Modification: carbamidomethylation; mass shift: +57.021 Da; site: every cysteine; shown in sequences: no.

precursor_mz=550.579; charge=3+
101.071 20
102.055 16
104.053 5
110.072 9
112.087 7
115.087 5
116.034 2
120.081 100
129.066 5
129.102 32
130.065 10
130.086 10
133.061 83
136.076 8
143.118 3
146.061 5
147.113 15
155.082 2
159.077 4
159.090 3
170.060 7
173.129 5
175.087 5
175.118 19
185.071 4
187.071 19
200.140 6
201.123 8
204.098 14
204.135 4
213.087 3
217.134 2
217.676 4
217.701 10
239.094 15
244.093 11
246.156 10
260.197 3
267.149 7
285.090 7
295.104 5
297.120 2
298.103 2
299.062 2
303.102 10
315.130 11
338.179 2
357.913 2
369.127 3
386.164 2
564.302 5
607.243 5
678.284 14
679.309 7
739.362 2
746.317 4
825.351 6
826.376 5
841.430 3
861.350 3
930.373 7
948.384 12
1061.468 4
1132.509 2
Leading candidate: FFGHGAEDSLADQAAN, 0.99
Modifications: none; Matched intensity: 55%; Protein: Serum amyloid A-1 protein (SAA1, P0DJI8); Position in protein: 86-101; Measured neutral mass: 1648.715 Da; Cleavage: one end was not made by the enzyme
Annotated peaks: 101.071 is Imm-Q, 102.055 is Imm-E, 110.072 is Imm-H, 116.034 is y1-NH3, 120.081 is Imm-F, 129.066 is int. GA, 133.061 is y1, 173.129 is int. SL-CO, 187.071 is y2-NH3, 201.123 is int. SL, 204.098 is y2, 244.093 is int. DQ, 267.149 is a2, 315.130 is int. ADQ, 386.164 is y4-NH3, 746.317 is b7, 861.350 is b8, 930.373 is b9-H2O, 948.384 is b9, 1061.468 is b10, 1132.509 is b11

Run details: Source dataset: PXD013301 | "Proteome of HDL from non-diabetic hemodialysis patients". The biological source of the sample is Homo sapiens. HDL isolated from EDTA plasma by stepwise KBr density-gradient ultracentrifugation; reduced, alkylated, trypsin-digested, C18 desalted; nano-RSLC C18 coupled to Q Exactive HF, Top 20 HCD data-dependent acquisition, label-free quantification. The protein sample was treated with trypsin for digestion.